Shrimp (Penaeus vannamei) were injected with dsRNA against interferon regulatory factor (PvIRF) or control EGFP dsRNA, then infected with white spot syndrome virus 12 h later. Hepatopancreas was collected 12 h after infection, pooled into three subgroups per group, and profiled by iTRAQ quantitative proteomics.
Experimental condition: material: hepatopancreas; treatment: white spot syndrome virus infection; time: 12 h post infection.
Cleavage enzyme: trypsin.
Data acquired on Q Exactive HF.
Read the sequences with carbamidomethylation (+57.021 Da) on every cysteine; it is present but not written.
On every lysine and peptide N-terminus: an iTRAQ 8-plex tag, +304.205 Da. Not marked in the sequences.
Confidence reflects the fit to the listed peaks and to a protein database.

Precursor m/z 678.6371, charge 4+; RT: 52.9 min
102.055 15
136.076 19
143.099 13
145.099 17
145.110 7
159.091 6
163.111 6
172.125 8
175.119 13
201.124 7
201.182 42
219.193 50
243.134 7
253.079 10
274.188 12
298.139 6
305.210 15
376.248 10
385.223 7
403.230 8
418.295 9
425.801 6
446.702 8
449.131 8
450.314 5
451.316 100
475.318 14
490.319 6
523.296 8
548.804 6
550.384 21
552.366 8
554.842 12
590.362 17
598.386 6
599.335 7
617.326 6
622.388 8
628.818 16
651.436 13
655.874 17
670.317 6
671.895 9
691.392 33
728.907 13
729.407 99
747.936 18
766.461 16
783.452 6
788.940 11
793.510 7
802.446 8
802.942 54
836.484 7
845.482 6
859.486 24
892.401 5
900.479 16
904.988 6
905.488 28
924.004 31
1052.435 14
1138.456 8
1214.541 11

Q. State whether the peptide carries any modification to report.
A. The answer is no.

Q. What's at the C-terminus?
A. Lysine, written K.

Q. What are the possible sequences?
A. LKEEAYDFLEVDTVK (confidence 99%)

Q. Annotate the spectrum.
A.
immonium E	102.06
immonium Y	136.08
TV internal	201.12
LE internal	243.13
whole tag	305.21
b1	418.30
b2^2	425.80
y1	451.32
b3^2	490.32
y2	550.38
b4^2	554.84
b5^2	590.36
y3	651.44
b6^2	671.90
KEE internal	691.39
b7^2	729.41
y4	766.46
b8^2	802.94
b9^2	859.49
b10^2	924.00

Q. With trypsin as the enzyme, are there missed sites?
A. The peptide has 1, after K2.

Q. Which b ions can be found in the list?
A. b1, b2, b3, b4, b5, b6, b7, b8, b9 and b10.

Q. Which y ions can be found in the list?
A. y1, y2, y3 and y4.